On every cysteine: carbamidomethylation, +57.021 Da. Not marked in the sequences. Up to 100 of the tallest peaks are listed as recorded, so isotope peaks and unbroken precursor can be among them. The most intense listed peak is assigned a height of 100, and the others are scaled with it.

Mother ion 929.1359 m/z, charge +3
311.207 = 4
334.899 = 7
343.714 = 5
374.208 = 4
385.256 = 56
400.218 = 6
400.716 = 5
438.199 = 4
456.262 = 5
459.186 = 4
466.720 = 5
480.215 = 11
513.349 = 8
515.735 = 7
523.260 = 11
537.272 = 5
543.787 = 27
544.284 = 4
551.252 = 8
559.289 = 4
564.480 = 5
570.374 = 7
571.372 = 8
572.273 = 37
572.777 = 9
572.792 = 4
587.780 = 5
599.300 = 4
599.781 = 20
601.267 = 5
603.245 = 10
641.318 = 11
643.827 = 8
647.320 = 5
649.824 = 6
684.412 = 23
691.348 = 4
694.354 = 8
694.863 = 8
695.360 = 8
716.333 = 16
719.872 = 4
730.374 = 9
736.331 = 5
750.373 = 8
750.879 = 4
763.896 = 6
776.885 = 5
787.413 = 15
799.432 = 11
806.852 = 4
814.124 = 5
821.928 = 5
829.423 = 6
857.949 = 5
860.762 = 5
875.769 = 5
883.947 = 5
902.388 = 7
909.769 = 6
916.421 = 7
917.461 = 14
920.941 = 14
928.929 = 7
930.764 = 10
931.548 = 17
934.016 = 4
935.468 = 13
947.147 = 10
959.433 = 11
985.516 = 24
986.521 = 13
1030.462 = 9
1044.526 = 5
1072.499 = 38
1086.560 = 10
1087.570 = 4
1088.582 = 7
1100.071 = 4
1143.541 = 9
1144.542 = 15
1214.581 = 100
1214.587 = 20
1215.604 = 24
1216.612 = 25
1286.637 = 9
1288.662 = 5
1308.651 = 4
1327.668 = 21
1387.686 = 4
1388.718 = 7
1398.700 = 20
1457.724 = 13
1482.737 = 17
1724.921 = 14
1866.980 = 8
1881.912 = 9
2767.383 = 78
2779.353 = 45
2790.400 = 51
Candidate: IADRMEENLAALATAETWDNGKPIR - 99%
Modified residues: none; Molecular formula: C119H193N35O40S; Monoisotopic mass: 2784.3865 Da; Precursor mass error: -0.2 ppm; Share of listed intensity explained: 49%; Backbone bonds with an ion: 19 of 24; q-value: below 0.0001; Taxon: Caulobacter vibrioides; Observed mass: 2784.386 Da; Residues whose order the peaks leave open: I1-D3, E7-N8, P23-R25
Annotation:
ion	m/z
b11+	1214.581
y3+	385.256
b9+	1072.499
b10++	572.273
y9++	543.787
y10+ isotope	1216.612
y8+	985.516
y10+	1215.604
y6+	684.412
b12+	1327.668
b13+	1398.700
b14-NH3+	1482.737
b6+	716.333
y8+ isotope	986.521
b8+	959.433
y7+	799.432
b8++	480.215
y9+	1086.560
b10++ isotope	572.777
b10+	1143.541
y11+	1286.637
y11++	643.827
y12++	694.354
b14++	750.373
y4+	513.349
y5+	570.374
y22+++	829.423
y7++	400.218
b4+	456.262
b15-H2O++	776.885
y7++ isotope	400.716
y15++	821.928
y10-H2O++	599.300
b13-NH3++	691.348
y20++	1100.071
y9++ isotope	544.284
y9+ isotope	1087.570
b14++ isotope	750.879
y12+	1387.686

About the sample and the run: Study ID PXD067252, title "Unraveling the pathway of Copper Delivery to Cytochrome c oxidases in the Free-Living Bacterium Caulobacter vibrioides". In terms of species, the sample is from Caulobacter vibrioides NA1000. Recorded for this sample: strain: NA1000; material: whole cells. The digest was prepared with trypsin. Run on timsTOF Pro.